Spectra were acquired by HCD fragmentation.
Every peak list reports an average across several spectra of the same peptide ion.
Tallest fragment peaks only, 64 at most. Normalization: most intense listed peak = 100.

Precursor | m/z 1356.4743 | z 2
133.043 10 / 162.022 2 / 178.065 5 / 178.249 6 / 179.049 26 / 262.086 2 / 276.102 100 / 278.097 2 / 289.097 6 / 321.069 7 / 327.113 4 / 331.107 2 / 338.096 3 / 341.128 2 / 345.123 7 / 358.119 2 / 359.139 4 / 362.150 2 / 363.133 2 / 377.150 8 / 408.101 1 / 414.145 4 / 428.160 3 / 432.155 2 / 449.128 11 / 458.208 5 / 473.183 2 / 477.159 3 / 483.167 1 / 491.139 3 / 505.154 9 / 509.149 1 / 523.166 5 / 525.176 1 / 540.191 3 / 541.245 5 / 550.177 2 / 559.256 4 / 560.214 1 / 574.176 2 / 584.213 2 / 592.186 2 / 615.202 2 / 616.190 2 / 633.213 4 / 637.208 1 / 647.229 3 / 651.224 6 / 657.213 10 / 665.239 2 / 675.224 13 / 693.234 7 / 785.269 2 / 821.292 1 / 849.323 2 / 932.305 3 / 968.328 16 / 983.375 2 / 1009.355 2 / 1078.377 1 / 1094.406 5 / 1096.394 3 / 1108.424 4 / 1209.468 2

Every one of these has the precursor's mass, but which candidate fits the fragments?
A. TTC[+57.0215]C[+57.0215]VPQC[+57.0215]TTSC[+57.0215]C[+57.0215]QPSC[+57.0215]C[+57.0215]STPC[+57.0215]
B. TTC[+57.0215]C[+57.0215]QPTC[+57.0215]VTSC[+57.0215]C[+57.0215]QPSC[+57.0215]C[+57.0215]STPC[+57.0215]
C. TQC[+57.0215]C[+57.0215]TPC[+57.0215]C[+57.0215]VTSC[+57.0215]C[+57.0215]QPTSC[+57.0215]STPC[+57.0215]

Answer: B

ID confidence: very high, 99%
Peak assignments: C(cam) immonium (133.043) | y1 (179.049) | int TC[+57.0215] (262.086) | y2 (276.102) | int C[+57.0215]Q (289.097) | int C[+57.0215]C[+57.0215] (321.069) | b3-18 (345.123) | y3-18 (359.139) | b3 (363.133) | y3 (377.150) | int SC[+57.0215]C[+57.0215] (408.101) | int C[+57.0215]C[+57.0215]Q (449.128) | int PTC[+57.0215]V (458.208) | int C[+57.0215]QPS (473.183) | b4-18 (505.154) | int TSC[+57.0215]C[+57.0215] (509.149) | b4 (523.166) | int TC[+57.0215]C[+57.0215]Q (550.177) | int PTC[+57.0215]VT (559.256) | int PSC[+57.0215]C[+57.0215]S (592.186) | b5-18 (633.213) | b5 (651.224) | int PSC[+57.0215]C[+57.0215]ST (693.234) | b7 (849.323) | y8 (968.328) | b8 (1009.355) | y9-18 (1078.377) | y9 (1096.394) | b9 (1108.424) | b10 (1209.468)